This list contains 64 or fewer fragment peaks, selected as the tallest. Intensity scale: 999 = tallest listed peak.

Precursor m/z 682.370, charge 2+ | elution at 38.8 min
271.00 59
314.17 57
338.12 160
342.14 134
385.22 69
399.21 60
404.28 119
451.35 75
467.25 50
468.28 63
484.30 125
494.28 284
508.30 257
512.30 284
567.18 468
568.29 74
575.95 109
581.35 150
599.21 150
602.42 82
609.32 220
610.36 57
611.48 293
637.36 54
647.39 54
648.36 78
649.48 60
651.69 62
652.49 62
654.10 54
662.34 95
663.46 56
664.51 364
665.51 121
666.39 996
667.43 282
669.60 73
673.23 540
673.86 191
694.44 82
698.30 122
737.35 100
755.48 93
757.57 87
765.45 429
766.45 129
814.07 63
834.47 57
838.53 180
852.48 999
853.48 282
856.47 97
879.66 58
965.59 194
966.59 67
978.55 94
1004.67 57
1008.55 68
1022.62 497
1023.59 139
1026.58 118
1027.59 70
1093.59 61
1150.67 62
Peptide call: AAAGAGLSVGTGIYR
Posterior probability: 0.99
Not ruled out: none close
Chemical formula: C59H98N18O19; Backbone bonds with an ion: 12 of 14; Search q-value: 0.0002; Measured neutral mass: 1362.725 Da; Residues the ladder does not order: Y14-R15
Peak labels: 338.12 -> y2; 451.35 -> y3; 508.30 -> y4; 609.32 -> y5; 666.39 -> y6; 765.45 -> y7; 852.48 -> y8; 965.59 -> y9; 1022.62 -> y10; 1093.59 -> y11; 1150.67 -> y12; 575.95 -> y12 2+; 611.48 -> y13 2+; 342.14 -> b5; 399.21 -> b6; 512.30 -> b7; 599.21 -> b8; 698.30 -> b9; 755.48 -> b10; 856.47 -> b11; 1026.58 -> b13; 648.36 -> y6-H2O; 834.47 -> y8-H2O; 1004.67 -> y10-H2O; 494.28 -> b7-H2O; 581.35 -> b8-H2O; 737.35 -> b10-H2O; 838.53 -> b11-H2O; 1008.55 -> b13-H2O; 314.17 -> a5; 484.30 -> a7; 673.23 -> precursor-H2O 2+; 610.36 -> y5 iso1; 667.43 -> y6 iso1; 766.45 -> y7 iso1; 853.48 -> y8 iso1; 966.59 -> y9 iso1; 1023.59 -> y10 iso1; 1027.59 -> b13 iso1

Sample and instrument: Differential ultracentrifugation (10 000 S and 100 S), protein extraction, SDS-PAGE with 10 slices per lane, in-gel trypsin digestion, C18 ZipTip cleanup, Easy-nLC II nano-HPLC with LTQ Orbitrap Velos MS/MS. Recorded for this sample: run type: fraction series; organism: Methanosaeta and Candidatus Velamenicoccus archaeovorus (enrichment culture); material: cells; medium: methanogenic medium with limonene as carbon source; extract: 10 000 S pellet (10kS cells); fraction: gel slice 01. Cleavage enzyme: trypsin. Run on LTQ Orbitrap Velos, fragmented with CID. Fragment masses are of low resolution, good to about 0.5 m/z.